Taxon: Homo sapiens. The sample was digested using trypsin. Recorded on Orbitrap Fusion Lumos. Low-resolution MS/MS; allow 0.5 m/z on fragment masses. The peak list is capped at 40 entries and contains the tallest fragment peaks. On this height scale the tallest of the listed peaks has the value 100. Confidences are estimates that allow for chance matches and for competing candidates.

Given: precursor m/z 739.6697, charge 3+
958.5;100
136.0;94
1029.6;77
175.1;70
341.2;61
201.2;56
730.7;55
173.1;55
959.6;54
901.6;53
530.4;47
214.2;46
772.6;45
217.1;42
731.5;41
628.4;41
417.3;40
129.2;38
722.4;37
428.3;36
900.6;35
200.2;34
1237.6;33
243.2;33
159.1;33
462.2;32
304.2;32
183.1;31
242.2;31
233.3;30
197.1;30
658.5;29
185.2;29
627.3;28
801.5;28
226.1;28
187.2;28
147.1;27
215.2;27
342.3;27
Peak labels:
m/z 175.1: y1 +R
m/z 304.2: y2 +E
m/z 417.3: y3 +L
m/z 530.4: y4 +L
m/z 658.5: y5 +Q
m/z 772.6: y6 +N
m/z 901.6: y7 +E
m/z 958.5: y8 +G
m/z 1029.6: y9 +A
m/z 217.1: b2 +LC
m/z 136.0: Y immonium
m/z 959.6: y8 isotope
Candidate: LCYDAFTENMAGENQLLER
Certainty: confident
Modified residues: none; Molecular formula: C94H145N25O33S2; Calculated monoisotopic mass: 2215.9878 Da; Matched intensity: 40%; Backbone bonds with an ion: 10 of 18; Source protein: DNA-dependent protein kinase catalytic subunit (PRKDC, P78527); Species: Homo sapiens; Neutral mass: 2215.987 Da; Residues whose order the peaks leave open: L1-C2, Y3-M10